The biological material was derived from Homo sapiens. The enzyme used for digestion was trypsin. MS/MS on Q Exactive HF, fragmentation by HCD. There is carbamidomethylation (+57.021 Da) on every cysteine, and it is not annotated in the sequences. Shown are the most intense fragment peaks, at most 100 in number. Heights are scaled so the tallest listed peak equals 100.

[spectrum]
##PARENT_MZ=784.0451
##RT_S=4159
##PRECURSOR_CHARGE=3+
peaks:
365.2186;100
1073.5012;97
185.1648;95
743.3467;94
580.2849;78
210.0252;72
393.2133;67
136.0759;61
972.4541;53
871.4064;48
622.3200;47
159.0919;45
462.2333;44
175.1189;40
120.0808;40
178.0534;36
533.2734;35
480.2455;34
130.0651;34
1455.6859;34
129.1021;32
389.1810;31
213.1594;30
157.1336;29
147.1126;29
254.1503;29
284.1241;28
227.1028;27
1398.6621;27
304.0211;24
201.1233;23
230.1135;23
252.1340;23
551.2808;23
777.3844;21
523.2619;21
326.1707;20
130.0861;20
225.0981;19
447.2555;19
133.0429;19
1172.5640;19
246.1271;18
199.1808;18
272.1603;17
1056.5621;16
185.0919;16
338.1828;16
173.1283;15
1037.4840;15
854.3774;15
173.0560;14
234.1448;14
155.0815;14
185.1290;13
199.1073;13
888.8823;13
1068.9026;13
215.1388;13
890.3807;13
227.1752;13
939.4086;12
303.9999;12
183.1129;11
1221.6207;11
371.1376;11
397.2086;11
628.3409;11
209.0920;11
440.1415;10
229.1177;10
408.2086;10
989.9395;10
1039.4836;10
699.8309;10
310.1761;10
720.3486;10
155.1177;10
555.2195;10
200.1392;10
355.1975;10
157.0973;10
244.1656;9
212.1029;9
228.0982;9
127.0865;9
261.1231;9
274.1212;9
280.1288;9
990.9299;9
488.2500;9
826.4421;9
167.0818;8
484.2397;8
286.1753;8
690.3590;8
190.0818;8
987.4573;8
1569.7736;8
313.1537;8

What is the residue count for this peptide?
Number of residues: 22.

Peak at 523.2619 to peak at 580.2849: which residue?
Delta = 57.0230; match: glycine (G) (residue mass 57.0215).

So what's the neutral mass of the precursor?
The calculation (m/z − 1.00728) × 3 returns 2349.113 Da.

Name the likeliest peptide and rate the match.
[-17.0265]-QPALSAACLGPEVTTQYGGQYR
How sure: 99%

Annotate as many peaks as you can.
a4 (365.2186), y9 (1073.5012), y6 (743.3467), y5 (580.2849), b4 (393.2133), imm Y (136.0759), y8 (972.4541), y7 (871.4064), b7 (622.3200), b5-H2O (462.2333), y1 (175.1189), b6-H2O (533.2734), b5 (480.2455), y13 (1455.6859), internal ALS-H2O (254.1503), internal GPE (284.1241), y12 (1398.6621), internal SAA (230.1135), a3 (252.1340), b6 (551.2808), y4 (523.2619), internal PEV (326.1707), imm C(cam) (133.0429), y10 (1172.5640), internal ALS (272.1603), y2 (338.1828), y7-NH3 (854.3774), internal LGPE (397.2086), b2 (209.0920), y12++ (699.8309), internal SAA-H2O (212.1029), b3 (280.1288)

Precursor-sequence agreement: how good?
Referenced to the computed m/z of 784.0426, the error is +3.2 ppm.

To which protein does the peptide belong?
Acylamino-acid-releasing enzyme (APEH, P13798), residues 23 to 44.